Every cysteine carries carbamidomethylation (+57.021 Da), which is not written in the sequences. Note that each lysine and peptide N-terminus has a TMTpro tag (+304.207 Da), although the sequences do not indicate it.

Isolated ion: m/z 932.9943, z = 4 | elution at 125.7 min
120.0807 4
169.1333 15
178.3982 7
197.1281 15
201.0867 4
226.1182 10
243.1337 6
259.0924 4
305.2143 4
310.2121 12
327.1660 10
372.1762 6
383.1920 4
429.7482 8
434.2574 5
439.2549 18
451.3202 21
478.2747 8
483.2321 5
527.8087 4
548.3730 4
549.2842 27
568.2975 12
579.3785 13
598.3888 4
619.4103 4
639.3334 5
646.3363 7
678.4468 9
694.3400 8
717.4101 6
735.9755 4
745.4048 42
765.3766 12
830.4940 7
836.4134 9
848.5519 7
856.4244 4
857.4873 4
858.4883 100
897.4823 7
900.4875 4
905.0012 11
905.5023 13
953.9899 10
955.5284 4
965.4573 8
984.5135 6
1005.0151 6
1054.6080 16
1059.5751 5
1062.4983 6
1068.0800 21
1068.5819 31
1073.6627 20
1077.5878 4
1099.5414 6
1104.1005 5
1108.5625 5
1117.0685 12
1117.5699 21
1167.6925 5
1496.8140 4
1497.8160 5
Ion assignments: immonium F 120.0807; internal PV-CO 169.1333; internal PV 197.1281; internal EA 201.0867; internal PQ 226.1182; internal LE 243.1337; internal EE 259.0924; whole tag 305.2143; internal PVL 310.2121; internal PQT 327.1660; internal LEE 372.1762; b1 434.2574; internal PVLE 439.2549; y1 451.3202; b2 549.2842; internal PVLEE 568.2975; y2 579.3785; internal PVLEEA 639.3334; b3 646.3363; y3 678.4468; a4 717.4101; b4 745.4048; a5 830.4940; y5 848.5519; b5 858.4883; y14-H3PO4^2 905.0012; y14-H3PO4^2 iso1 905.5023; y14^2 953.9899; b7 1054.6080; y17-H3PO4^2 1068.0800; y17-H3PO4^2 iso1 1068.5819; y7 1073.6627; y17-NH3^2 1108.5625; y17^2 1117.0685; y17^2 iso1 1117.5699; b8 1167.6925; b11 1496.8140; b11 iso1 1497.8160
Match: EDPVLPVLEEAPQTPVAFDHS(+79.97)PQGLVQK (prob. 98%)
Molecular formula: C153[13C]14H265N36[15N]4O53P
Share of listed intensity explained: 78%
Bond coverage: 14 of 27
Measured neutral mass: 3727.948 Da
Residues the ladder does not order: P6-V7, E9-A11, P12-T14, P15-S21, P22-Q23, G24-L25

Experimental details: The origin of the sample is Homo sapiens. Experimental condition: extract: phosphopeptide enrichment (Fe-NTA). The proteins had been digested by trypsin. Run on Orbitrap Fusion Lumos, fragmented with HCD.